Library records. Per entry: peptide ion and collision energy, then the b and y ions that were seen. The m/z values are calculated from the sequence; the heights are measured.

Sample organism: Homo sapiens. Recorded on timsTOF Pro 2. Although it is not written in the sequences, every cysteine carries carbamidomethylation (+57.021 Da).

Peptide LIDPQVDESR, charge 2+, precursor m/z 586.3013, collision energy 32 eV
227.18 97 b2
342.20 80 b3
506.22 67 y4
605.29 100 y5
733.35 48 y6
830.40 79 y7
945.43 54 y8
1058.51 56 y9

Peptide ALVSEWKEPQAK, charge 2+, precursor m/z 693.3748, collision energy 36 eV
218.15 58 y2
371.23 56 b4
443.26 38 y4
572.30 39 y5
700.40 25 y6
886.48 100 y7
943.49 25 b8
1015.52 21 y8
1102.55 37 y9
1168.60 21 b10
1201.62 44 y10
1239.64 23 b11

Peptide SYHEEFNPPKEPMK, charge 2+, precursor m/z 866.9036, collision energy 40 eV
375.21 83 y3
388.16 100 b3
517.20 93 b4
646.25 63 b5
793.32 68 b6
826.45 70 y7
907.36 75 b7
940.49 58 y8
1004.41 35 b8
1087.56 40 y9
1345.65 100 y11
1358.60 33 b11

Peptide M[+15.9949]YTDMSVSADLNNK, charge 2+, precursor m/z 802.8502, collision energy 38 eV
375.20 41 y3
412.15 54 b3
527.18 100 b4
658.22 67 b5
674.35 53 y6
931.35 40 b8
947.48 76 y9
1078.52 43 y10
1117.42 39 b10
1193.55 54 y11

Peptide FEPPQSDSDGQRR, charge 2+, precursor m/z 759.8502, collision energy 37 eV
516.30 58 y4
686.31 100 b6
718.36 82 y6
801.34 56 b7
1188.48 34 b11

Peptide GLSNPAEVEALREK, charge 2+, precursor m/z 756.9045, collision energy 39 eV
258.14 58 b3
432.26 100 y3
545.34 77 y4
616.38 12 y5
745.42 82 y6
768.39 8 b8
844.49 56 y7
897.43 77 b9
973.53 25 y8
1044.57 34 y9
1081.55 64 b11
1141.62 60 y10
1237.65 33 b12
1342.70 24 y12
1366.70 48 b13

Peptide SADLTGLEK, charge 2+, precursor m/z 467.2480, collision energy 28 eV
274.10 50 b3
387.19 75 b4
446.26 74 y4
547.31 100 y5
660.39 65 y6
775.42 88 y7
846.46 52 y8

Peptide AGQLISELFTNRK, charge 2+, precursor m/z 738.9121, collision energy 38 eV
257.12 74 b3
303.21 40 y2
370.21 40 b4
417.26 34 y3
483.29 30 b5
518.30 56 y4
570.32 74 b6
665.37 47 y5
699.37 25 b7
778.46 16 y6
812.45 19 b8
907.50 67 y7
959.52 12 b9
994.53 100 y8
1107.62 49 y9
1220.70 32 y10
1330.71 14 b12
1348.76 15 y11

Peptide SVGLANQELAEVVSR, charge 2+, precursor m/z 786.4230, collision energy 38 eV
244.13 38 b3
262.15 39 y2
357.21 49 b4
361.22 46 y3
428.25 89 b5
460.29 48 y4
542.29 60 b6
589.33 59 y5
660.37 100 y6
670.35 18 b7
773.45 77 y7
799.39 56 b8
902.49 32 y8
912.48 33 b9
983.52 34 b10
1030.55 33 y9
1144.60 31 y10
1211.63 45 b12
1215.63 73 y11
1310.70 36 b13
1328.72 3 y12
1385.74 26 y13